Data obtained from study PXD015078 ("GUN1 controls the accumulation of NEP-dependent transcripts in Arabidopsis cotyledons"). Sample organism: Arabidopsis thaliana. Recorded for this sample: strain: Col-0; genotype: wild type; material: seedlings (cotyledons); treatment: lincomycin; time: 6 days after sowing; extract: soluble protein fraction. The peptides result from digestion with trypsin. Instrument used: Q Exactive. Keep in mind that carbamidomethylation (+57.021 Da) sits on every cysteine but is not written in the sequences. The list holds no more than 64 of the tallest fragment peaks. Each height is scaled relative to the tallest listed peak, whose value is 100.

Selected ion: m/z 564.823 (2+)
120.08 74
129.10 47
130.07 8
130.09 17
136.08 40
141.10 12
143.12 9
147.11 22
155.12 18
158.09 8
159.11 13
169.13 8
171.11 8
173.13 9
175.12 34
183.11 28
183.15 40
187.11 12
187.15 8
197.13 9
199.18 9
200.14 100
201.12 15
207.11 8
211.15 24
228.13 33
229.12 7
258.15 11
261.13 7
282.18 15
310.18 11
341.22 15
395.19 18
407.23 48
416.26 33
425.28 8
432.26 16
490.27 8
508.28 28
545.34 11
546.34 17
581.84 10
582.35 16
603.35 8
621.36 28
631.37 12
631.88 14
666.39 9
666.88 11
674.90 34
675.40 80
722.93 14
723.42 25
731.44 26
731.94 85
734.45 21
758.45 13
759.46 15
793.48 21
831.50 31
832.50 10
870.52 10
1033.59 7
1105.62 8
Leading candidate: (pyro)-QSVPLLTPYK
Assignment confidence: 99%
Chemical formula: C54H85N11O15
Calculated mass: 1127.6227 Da
Share of listed intensity explained: 27%
Residues whose order the peaks leave open: Q1-V3
Assignments: 129.10 (y1-H2O), 130.09 (y1-NH3), 136.08 (immonium Y), 147.11 (y1), 310.18 (y2), 395.19 (b4), 407.23 (y3), 416.26 (y7 2+), 425.28 (int. PLLT), 490.27 (b5-H2O), 508.28 (b5), 603.35 (b6-H2O), 621.36 (b6), 734.45 (y6), 831.50 (y7)